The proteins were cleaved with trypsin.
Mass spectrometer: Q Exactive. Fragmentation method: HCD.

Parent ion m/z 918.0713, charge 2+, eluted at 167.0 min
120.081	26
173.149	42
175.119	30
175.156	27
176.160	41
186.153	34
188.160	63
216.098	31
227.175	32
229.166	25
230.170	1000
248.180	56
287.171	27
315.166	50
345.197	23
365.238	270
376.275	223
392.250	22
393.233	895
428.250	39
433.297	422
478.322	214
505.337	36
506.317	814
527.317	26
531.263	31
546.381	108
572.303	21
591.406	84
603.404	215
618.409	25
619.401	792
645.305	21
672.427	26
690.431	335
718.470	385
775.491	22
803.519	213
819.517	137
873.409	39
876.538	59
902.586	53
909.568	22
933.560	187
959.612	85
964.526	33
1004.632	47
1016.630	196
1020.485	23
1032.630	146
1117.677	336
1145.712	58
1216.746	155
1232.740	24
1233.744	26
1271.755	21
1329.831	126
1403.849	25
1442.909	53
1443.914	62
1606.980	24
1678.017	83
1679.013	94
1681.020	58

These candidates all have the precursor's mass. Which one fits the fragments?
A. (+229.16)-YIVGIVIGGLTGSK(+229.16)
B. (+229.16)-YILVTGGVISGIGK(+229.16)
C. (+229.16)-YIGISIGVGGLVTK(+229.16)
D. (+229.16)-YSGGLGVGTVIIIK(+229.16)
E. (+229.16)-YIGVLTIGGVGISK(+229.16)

B, which is (+229.16)-YILVTGGVISGIGK(+229.16). Matched b and y ions per candidate: 6 for A, 23 for B, 11 for C, 3 for D and 8 for E.

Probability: 99%
Peaks accounted for:
216.098: int TGG
227.175: int IL
230.170: whole tag
315.166: int VTGG
365.238: a1
376.275: y1
393.233: b1
433.297: y2
478.322: a2
506.317: b2
546.381: y3
591.406: a3
603.404: y4
619.401: b3
672.427: y5-18
690.431: y5
718.470: b4
803.519: y6
819.517: b5
876.538: b6
902.586: y7
909.568: precursor-17^2
933.560: b7
959.612: y8
1004.632: a8
1016.630: y9
1032.630: b8
1117.677: y10
1145.712: b9
1216.746: y11
1232.740: b10
1233.744: b10 isotope
1271.755: b11-18
1329.831: y12
1442.909: y13
1443.914: y13 isotope